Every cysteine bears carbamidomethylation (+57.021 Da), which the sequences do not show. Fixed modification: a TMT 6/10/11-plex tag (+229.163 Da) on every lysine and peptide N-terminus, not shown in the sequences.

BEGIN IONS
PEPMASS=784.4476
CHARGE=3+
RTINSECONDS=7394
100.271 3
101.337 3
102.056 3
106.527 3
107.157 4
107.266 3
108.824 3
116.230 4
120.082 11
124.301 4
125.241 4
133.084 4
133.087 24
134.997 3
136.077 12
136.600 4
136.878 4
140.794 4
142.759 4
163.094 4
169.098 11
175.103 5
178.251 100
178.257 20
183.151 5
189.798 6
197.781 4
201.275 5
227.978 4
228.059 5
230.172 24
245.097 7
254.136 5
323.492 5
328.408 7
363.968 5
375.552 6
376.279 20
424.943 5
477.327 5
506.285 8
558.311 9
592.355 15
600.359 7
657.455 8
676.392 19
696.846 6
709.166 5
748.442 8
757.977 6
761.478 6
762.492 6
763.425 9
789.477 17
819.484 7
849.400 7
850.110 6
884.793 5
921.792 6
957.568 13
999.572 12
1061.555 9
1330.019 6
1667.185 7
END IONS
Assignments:
* 102.056 = immonium E
* 120.082 = immonium F
* 230.172 = tag ion
* 376.279 = y1
* 506.285 = b2
* 592.355 = y3
* 676.392 = b4
* 748.442 = y5
* 761.478 = a5
* 789.477 = b5
* 819.484 = y6
* 957.568 = b7
* 999.572 = y8-CH4SO
Top hit: FELGIPAFLAPM[+15.9949]AGVTDK
Confidence in the match: fairly high, 90%
Calculated monoisotopic mass: 2350.3012 Da | Share of listed intensity explained: 29% | Bond coverage: 8 of 17 | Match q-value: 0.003 | Source protein: tRNA-dihydrouridine synthase (Dhaf_0161, B8FZE6) | Location: 6-23 | Protein's organism: Desulfitobacterium hafniense | Order not fixed by the main ion series: F1-E2, L3-G4, P6-A7, F8-M12, G14-V15, T16-D17

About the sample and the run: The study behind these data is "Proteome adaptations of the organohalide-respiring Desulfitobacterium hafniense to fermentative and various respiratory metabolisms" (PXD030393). The biological material was derived from Desulfitobacterium hafniense DCB-2. Conditions of this sample: strain: DCB-2; material: cells; extract: OFF-Gel peptide fraction; fraction: 01. The proteins underwent trypsin digestion. Note that the data were acquired on Orbitrap Fusion Lumos with HCD fragmentation.